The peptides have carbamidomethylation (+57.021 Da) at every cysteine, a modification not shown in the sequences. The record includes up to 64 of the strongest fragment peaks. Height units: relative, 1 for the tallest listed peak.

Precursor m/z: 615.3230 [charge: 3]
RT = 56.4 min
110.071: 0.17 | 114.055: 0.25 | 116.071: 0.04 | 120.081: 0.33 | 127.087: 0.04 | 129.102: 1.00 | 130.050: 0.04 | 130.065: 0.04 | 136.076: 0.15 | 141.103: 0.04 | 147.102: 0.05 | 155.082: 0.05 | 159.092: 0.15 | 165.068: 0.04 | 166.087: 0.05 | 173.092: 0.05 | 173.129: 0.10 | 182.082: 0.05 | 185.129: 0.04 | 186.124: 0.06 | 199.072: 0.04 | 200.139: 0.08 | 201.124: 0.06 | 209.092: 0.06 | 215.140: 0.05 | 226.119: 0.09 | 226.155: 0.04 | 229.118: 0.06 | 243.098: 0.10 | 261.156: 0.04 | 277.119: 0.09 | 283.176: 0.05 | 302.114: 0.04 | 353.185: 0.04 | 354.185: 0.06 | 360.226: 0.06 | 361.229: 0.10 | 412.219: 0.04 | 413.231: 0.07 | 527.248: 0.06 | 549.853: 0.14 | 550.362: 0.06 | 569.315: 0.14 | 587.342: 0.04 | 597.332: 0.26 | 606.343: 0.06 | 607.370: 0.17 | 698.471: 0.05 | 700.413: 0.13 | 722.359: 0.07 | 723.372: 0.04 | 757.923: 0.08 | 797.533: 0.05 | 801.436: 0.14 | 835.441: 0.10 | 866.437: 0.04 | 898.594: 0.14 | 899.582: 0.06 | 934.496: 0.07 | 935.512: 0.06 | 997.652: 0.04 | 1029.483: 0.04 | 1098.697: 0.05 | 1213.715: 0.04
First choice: [+42.0106]-AESDWDTVTVLRKKGP (confidence 0.99)
Modifications: acetylation on the N-terminus; Elemental formula: C81H130N22O27; Share of listed intensity explained: 29%; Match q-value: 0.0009; Observed mass: 1842.947 Da; Order not fixed by the main ion series: L11-K14
Interpreted peaks:
110.071: 0.17 "unassigned" | 114.055: 0.25 "b1" | 116.071: 0.04 "y1" | 120.081: 0.33 "unassigned" | 127.087: 0.04 "unassigned" | 129.102: 1.00 "unassigned" | 130.050: 0.04 "unassigned" | 130.065: 0.04 "unassigned" | 136.076: 0.15 "unassigned" | 141.103: 0.04 "unassigned" | 147.102: 0.05 "unassigned" | 155.082: 0.05 "y2-18" | 159.092: 0.15 "imm(W)" | 165.068: 0.04 "unassigned" | 166.087: 0.05 "unassigned" | 173.092: 0.05 "y2" | 173.129: 0.10 "unassigned" | 182.082: 0.05 "unassigned" | 185.129: 0.04 "unassigned" | 186.124: 0.06 "unassigned" | 199.072: 0.04 "unassigned" | 200.139: 0.08 "unassigned" | 201.124: 0.06 "unassigned" | 209.092: 0.06 "unassigned" | 215.140: 0.05 "unassigned" | 226.119: 0.09 "unassigned" | 226.155: 0.04 "unassigned" | 229.118: 0.06 "unassigned" | 243.098: 0.10 "b2" | 261.156: 0.04 "unassigned" | 277.119: 0.09 "unassigned" | 283.176: 0.05 "y3-18" | 302.114: 0.04 "unassigned" | 353.185: 0.04 "unassigned" | 354.185: 0.06 "unassigned" | 360.226: 0.06 "unassigned" | 361.229: 0.10 "unassigned" | 412.219: 0.04 "unassigned" | 413.231: 0.07 "unassigned" | 527.248: 0.06 "unassigned" | 549.853: 0.14 "y10^2" | 550.362: 0.06 "unassigned" | 569.315: 0.14 "unassigned" | 587.342: 0.04 "unassigned" | 597.332: 0.26 "unassigned" | 606.343: 0.06 "unassigned" | 607.370: 0.17 "y11^2" | 698.471: 0.05 "y6" | 700.413: 0.13 "y12^2" | 722.359: 0.07 "unassigned" | 723.372: 0.04 "unassigned" | 757.923: 0.08 "y13^2" | 797.533: 0.05 "y7" | 801.436: 0.14 "y14^2" | 835.441: 0.10 "unassigned" | 866.437: 0.04 "unassigned" | 898.594: 0.14 "y8" | 899.582: 0.06 "unassigned" | 934.496: 0.07 "unassigned" | 935.512: 0.06 "unassigned" | 997.652: 0.04 "y9" | 1029.483: 0.04 "unassigned" | 1098.697: 0.05 "y10" | 1213.715: 0.04 "y11"

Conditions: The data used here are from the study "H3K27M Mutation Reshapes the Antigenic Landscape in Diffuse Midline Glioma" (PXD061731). Sample: Homo sapiens. Recorded for this sample: strain: BT245; material: cells; genotype: H3K27M knockout (mutant H3F3A allele disrupted); health: diffuse midline glioma, H3K27-altered; treatment: untreated; medium: tumour stem medium; extract: HLA class I immunoprecipitation (W6/32). The samples were not digested with a protease. Fragment spectra were generated by HCD and measured on Orbitrap Exploris 480.